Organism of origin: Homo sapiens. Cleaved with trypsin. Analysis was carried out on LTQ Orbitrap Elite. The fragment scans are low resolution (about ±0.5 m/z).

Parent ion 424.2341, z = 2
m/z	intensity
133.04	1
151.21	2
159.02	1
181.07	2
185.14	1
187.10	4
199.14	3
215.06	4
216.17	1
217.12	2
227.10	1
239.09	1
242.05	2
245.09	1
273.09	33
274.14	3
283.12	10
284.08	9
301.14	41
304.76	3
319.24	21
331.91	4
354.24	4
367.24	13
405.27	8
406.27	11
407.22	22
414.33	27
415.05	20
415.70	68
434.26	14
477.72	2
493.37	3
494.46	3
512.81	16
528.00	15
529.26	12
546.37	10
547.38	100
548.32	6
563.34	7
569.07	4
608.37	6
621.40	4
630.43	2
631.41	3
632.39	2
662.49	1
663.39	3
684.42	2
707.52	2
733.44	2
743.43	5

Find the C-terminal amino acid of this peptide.
Lysine (K).

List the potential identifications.
NWLDPAK[Label:2H(4)] [firm]

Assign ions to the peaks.
273.09	a2
283.12	b2-H2O
301.14	b2
319.24	y3
367.24	y6²⁺
414.33	b3
415.70	parent-H2O²⁺
434.26	y4
529.26	b4
547.38	y5
548.32	y5 13C
608.37	b5-H2O
733.44	y6

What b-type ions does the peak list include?
b2, b3 and b4.

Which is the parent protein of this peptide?
Band 4.1-like protein 2 (EPB41L2, O43491), residues 271 to 277; number of other genes with the same peptide: 1.

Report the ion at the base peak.
The signal at m/z 547.38 is annotated y5: the last 5 residues (LDPAK), charge 1+.

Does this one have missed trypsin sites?
Count: 0.